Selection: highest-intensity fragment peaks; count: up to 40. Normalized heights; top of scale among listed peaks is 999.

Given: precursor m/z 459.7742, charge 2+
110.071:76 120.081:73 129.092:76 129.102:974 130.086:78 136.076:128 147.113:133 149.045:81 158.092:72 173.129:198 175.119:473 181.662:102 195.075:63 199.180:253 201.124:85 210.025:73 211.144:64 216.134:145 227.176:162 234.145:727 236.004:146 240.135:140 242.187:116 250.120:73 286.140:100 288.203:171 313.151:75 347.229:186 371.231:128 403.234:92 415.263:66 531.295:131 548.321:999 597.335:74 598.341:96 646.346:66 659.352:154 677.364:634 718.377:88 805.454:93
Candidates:
#1 LKEPLYR, probability 99%
Modified residues: none; Error: +0.4 ppm; Intensity explained: 39%; Backbone bonds with an ion: 4 of 6; Species: Mycobacterium tuberculosis; Stretches of unproven order: P4-Y6
Fragment ions:
y1 175.119
y4 548.321
y5 677.364
y6 805.454
y6²⁺ 403.234
b2 242.187
b3 371.231
y1-NH3 158.092
y4-NH3 531.295
y5-H2O 659.352
Imm-Y 136.076

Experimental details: Species of origin: Mycobacterium tuberculosis H37Rv. The sample was digested using trypsin. Spectra were acquired on Orbitrap Eclipse.